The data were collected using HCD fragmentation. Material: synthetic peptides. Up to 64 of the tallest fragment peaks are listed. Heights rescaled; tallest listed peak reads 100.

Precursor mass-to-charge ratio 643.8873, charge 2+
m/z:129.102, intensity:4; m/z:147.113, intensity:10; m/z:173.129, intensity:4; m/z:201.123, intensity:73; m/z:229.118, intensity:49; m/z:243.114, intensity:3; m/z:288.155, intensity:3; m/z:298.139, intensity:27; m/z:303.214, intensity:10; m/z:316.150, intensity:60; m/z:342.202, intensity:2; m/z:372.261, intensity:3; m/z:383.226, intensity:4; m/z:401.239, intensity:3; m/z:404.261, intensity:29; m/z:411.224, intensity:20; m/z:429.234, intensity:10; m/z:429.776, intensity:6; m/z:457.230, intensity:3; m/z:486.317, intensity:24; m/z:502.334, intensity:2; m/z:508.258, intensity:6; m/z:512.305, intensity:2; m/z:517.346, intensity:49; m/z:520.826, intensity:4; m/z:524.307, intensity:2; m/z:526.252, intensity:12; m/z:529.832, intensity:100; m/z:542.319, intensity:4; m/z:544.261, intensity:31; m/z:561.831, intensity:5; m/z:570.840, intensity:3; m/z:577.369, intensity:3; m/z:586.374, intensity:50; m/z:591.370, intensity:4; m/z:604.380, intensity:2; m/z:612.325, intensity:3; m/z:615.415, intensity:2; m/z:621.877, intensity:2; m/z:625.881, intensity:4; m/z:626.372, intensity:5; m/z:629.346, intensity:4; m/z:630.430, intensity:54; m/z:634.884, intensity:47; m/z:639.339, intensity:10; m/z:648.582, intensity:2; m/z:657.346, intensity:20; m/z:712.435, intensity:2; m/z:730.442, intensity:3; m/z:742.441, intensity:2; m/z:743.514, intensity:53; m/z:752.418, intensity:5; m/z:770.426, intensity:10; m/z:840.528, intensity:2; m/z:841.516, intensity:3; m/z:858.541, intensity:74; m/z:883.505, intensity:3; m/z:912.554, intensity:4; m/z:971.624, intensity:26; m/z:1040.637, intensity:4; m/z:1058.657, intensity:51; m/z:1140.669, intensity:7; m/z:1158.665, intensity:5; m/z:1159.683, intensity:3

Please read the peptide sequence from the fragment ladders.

The precursor m/z of 643.8873 at charge 2+ translates to a neutral mass of 1285.760 Da.

The y ions, taken from the C-terminus, build up from water plus a proton (19.018):
y1 147.113: +128.095 = K
y2 303.214: +156.101 = R
y3 404.261: +101.047 = T
y4 517.346: +113.085 = L/I
y5 630.430: +113.084 = L/I
y6 743.514: +113.084 = L/I
y7 858.541: +115.027 = D
y8 971.624: +113.083 = L/I
y9 1058.657: +87.033 = S
MH+ minus the last y ion: 228.11 = a mass that would fit D + L/I, or E + V, or M + P

b ions: N-terminus first, starting mass one proton (1.007):
b2 229.118: +228.111 = a mass that would fit D + L/I, or E + V, or M + P
b3 316.150: +87.032 = S
b4 429.234: +113.084 = L/I
b5 544.261: +115.027 = D
b6 657.346: +113.085 = L/I
b7 770.426: +113.080 = L/I
b? 1140.669: +370.243 = a gap that this step does not resolve
Last b -> MH+ - H2O (whole peptide): 128.09 = K

Combined: (228.111 Da)SLDLLLTRK. These steps give only the mass of each gap. Leu and Ile weigh the same, so both are written L.

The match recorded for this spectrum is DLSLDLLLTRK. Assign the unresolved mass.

DL accounts for the 228.111 gap (calc. 228.111).
The whole peptide comes to 1285.761 Da, against 1285.760 measured.

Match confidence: 99%
Ions assigned: 129.102 y1-H2O | 147.113 y1 | 201.123 a2 | 229.118 b2 | 288.155 a3 | 298.139 b3-H2O | 303.214 y2 | 316.150 b3 | 342.202 LDL internal | 372.261 y6++ | 401.239 a4 | 404.261 y3 | 411.224 b4-H2O | 429.234 b4 | 429.776 y7++ | 486.317 y8++ | 517.346 y4 | 520.826 y9-H2O++ | 526.252 b5-H2O | 529.832 y9++ | 544.261 b5 | 561.831 b10-H2O++ | 570.840 b10++ | 577.369 y10-H2O++ | 586.374 y10++ | 629.346 a6 | 630.430 y5 | 634.884 precursor-H2O++ | 639.339 b6-H2O | 657.346 b6 | 743.514 y6 | 752.418 b7-H2O | 770.426 b7 | 840.528 y7-H2O | 841.516 y7-NH3 | 858.541 y7 | 971.624 y8 | 1040.637 y9-H2O | 1058.657 y9 | 1140.669 b10